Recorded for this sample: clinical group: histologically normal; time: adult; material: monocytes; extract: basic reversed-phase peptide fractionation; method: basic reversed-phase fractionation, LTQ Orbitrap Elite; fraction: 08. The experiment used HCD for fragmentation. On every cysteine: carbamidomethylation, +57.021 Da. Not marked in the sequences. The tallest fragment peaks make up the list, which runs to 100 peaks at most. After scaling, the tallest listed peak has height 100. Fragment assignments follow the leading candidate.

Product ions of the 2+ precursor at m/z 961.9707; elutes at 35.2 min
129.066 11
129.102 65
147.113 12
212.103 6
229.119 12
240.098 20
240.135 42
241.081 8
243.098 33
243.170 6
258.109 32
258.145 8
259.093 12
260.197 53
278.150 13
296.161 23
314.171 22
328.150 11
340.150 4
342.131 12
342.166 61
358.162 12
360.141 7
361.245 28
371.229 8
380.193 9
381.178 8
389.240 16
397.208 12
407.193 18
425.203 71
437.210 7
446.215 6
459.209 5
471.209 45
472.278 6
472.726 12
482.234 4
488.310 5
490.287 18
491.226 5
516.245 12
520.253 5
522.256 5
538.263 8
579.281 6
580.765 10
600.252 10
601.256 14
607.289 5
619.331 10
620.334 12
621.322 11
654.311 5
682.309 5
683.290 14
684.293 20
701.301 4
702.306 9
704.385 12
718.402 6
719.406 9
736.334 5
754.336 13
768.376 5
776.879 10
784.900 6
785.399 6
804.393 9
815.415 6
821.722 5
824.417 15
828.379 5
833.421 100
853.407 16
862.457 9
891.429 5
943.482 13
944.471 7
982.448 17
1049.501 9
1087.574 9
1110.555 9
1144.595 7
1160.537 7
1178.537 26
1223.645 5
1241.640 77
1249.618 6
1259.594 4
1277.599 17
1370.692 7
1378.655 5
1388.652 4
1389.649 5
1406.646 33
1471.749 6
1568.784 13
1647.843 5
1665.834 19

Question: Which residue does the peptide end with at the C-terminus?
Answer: Leucine or isoleucine (L/I).

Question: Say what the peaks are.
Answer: 260.20 is y2 +KI, 389.24 is y3 +E, 488.31 is y4 +V, 704.39 is y6 +SE, 862.46 is y8 +SA, 1087.57 is y10 +PQ, 1144.60 is y11 +G, 1241.64 is y12 +P, 621.32 is y12^2, 1370.69 is y13 +E, 1471.75 is y14 +T, 1568.78 is y15 +P, 784.90 is y15^2, 1665.83 is y16 +P, 833.42 is y16^2, 258.11 is b2 +EQ, 682.31 is b6, 243.17 is y2-NH3, 371.23 is y3-H2O, 1223.65 is y12-H2O, 1647.84 is y16-H2O, 824.42 is y16-H2O^2, 240.10 is b2-H2O, 241.08 is b2-NH3, 654.31 is a6, 278.15 is PPT-H2O internal, 296.16 is PPT internal, 328.15 is PTE internal, 340.15 is EVE-H2O internal, 358.16 is EVE internal, 380.19 is PGPQ internal, 381.18 is EPGP internal, 425.20 is PPTE internal, 522.26 is PPTEP internal, 538.26 is PGPQSA internal, 579.28 is PPTEPG internal, 785.40 is y15^2 iso1

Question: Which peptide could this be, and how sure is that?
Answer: EQPPTEPGPQSASEVEKI
P(correct): 99%
Could also be: none

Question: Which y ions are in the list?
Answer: y2, y3, y4, y6, y8, y10, y11, y12, y13, y14, y15 and y16.

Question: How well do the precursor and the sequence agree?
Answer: Theoretical m/z = 961.9707, thus error = 0.0 ppm.

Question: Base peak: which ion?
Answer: Ion: y16^2. m/z: 833.421. Corresponds to the last 16 residues (PPTEPGPQSASEVEKI), charge 2+.